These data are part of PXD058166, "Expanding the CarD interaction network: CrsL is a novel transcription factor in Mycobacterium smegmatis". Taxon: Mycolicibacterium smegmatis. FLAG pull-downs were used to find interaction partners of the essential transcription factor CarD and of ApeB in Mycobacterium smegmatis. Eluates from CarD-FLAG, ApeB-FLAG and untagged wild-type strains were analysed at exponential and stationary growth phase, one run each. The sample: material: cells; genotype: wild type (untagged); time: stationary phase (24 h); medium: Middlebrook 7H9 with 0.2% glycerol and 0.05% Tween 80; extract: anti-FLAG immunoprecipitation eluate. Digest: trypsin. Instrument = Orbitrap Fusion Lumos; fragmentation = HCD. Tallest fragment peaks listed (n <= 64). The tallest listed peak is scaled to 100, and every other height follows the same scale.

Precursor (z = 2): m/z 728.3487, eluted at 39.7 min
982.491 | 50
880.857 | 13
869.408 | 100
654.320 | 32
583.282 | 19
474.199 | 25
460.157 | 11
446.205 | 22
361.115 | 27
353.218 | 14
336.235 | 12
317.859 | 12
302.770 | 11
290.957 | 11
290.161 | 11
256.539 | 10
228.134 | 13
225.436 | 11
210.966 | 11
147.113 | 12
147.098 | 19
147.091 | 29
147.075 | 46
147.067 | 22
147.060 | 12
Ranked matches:
1. MDNLLSQAYTSGR (90%)
Modified residues: none | Precursor mass error: +0.3 ppm | Share of listed intensity explained: 52% | Protein: ABC transporter (MSMEG_1704, A0QT42) | Location: 227-239 | Taxon: Mycolicibacterium smegmatis | Measured neutral mass: 1454.683 Da | Order not shown by the fragments: M1-N3, S6-Q7, Y9-R13
Peak identities:
- 869.408: y8
- 982.491: y9
- 654.320: y6
- 361.115: b3
- 474.199: b4
- 446.205: a4
- 583.282: y5
- 228.134: int. NL